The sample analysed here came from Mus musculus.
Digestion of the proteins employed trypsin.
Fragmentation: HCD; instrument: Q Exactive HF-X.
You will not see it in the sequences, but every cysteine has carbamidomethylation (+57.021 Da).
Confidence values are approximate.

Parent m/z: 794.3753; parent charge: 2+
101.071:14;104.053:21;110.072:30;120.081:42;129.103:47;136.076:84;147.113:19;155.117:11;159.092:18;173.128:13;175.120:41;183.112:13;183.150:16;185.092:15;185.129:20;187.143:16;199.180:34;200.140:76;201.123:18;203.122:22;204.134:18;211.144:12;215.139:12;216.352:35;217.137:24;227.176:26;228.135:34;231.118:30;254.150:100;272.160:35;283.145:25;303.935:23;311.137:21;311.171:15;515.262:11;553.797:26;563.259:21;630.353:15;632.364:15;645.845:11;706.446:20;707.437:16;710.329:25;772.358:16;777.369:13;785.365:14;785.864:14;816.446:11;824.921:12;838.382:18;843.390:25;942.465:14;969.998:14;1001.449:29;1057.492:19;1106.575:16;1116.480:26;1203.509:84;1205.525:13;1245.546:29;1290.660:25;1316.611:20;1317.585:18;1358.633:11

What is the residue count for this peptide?
Peptide length = 13 residues.

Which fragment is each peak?
y1 175.120
y4 563.259
y5 710.329
y6 838.382
y7 1001.449
y8 1116.480
y9 1203.509
b3 272.160
b3-H2O 254.150
prec-H2O++ 785.365
prec-NH3++ 785.864
immonium Q 101.071
immonium F 120.081
immonium Y 136.076
immonium W 159.092

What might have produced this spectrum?
* GTLLSDYQFSWDR | 99%

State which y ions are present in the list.
y1, y4, y5, y6, y7, y8 and y9.

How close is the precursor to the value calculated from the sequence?
By calculation the m/z is 794.3755, which means an error of -0.3 ppm.